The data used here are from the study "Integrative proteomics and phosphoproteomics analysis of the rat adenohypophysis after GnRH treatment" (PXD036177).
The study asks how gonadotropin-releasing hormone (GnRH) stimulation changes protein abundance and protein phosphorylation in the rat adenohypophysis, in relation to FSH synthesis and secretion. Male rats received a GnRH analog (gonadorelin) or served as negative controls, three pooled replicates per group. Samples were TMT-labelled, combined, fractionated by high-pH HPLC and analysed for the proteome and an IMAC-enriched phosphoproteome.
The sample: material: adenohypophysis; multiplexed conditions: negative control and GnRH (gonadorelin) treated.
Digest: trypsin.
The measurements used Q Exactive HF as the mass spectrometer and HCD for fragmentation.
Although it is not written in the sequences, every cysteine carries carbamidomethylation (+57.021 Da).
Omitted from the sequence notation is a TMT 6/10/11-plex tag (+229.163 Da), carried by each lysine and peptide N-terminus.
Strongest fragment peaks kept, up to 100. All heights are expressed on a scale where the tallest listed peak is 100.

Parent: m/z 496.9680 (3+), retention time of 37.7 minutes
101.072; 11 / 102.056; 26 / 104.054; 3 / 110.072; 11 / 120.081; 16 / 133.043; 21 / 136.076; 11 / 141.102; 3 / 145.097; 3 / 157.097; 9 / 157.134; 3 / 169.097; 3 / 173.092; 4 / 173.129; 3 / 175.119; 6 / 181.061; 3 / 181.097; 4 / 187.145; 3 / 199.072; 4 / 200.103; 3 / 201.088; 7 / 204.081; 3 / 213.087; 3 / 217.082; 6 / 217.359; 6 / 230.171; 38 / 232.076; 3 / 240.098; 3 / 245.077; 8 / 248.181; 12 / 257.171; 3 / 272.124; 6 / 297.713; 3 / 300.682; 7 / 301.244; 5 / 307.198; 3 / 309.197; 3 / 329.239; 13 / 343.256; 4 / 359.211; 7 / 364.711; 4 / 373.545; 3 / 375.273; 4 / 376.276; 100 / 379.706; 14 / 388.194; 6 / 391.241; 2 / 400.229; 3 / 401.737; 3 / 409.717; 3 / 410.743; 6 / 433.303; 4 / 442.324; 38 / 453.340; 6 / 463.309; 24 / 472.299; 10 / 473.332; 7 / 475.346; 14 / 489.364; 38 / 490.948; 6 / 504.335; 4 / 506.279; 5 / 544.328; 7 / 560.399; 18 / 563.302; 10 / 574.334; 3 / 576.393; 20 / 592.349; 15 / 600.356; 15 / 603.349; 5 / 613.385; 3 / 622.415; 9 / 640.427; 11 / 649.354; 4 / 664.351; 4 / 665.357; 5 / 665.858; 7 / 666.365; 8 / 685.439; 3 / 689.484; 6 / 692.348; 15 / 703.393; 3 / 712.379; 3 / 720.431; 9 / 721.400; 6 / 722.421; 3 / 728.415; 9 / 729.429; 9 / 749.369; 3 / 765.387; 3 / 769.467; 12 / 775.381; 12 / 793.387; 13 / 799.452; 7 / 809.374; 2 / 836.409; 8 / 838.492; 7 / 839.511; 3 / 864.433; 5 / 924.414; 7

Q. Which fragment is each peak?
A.
376.276 y1+
489.364 y2+
560.399 y3+
720.431 y4+
329.239 b1+
442.324 b2+
640.427 b4+
769.467 b5+
622.415 b4-H2O+
301.244 a1+
102.056 immonium E
133.043 immonium C(cam)
230.171 cleaved tag

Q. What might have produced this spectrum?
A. VIPTECAIK (0.99)